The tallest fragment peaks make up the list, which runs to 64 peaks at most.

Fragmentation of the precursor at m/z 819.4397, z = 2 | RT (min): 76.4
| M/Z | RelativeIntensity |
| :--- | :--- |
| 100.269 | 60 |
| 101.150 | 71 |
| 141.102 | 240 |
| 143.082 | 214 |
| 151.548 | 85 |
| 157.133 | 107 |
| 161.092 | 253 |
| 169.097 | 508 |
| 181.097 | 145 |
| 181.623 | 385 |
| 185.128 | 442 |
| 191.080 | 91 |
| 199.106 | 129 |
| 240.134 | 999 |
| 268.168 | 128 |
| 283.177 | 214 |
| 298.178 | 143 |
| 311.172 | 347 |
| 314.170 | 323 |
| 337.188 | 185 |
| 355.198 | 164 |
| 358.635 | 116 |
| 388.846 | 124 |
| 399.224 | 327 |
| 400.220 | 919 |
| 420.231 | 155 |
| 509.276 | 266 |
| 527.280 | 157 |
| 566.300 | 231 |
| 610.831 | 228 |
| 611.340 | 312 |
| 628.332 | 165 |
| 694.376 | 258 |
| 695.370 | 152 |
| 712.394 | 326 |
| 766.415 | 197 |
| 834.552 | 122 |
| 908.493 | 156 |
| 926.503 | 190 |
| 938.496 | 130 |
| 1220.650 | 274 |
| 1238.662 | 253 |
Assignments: 161.092 = y2; 400.220 = y5; 926.503 = y11; 185.128 = b2; 314.170 = b3; 611.340 = b6; 712.394 = b7; 908.493 = b9; 1238.662 = b13; 143.082 = y2-18; 694.376 = b7-18; 1220.650 = b13-18; 157.133 = a2; 240.134 = internal APA; 298.178 = internal PTV; 311.172 = internal APAA; 355.198 = internal TPVG; 399.224 = internal PTVT; 527.280 = internal PVGTTA
Peptide call: LAEPTVTPVGTTAPAAAA (90%)
Chemical formula: C72H120N18O25; Calculated monoisotopic mass: 1636.8672 Da; Precursor mass error: -1.4 ppm; Matched intensity: 60%; Bond coverage: 7 of 17

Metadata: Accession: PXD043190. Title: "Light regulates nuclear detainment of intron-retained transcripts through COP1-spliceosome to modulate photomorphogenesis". The biological source of the sample is Arabidopsis thaliana. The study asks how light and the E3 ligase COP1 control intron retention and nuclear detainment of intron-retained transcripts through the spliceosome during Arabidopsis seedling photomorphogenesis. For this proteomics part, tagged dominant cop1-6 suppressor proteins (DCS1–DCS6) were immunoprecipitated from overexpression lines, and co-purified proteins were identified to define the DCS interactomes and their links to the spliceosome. Experimental condition: genotype: DCS1 overexpression (YFP tag); treatment: immunoprecipitation bait DCS1 (YFP tag). The protease used was trypsin. Which instrument and fragmentation? Orbitrap Fusion and HCD.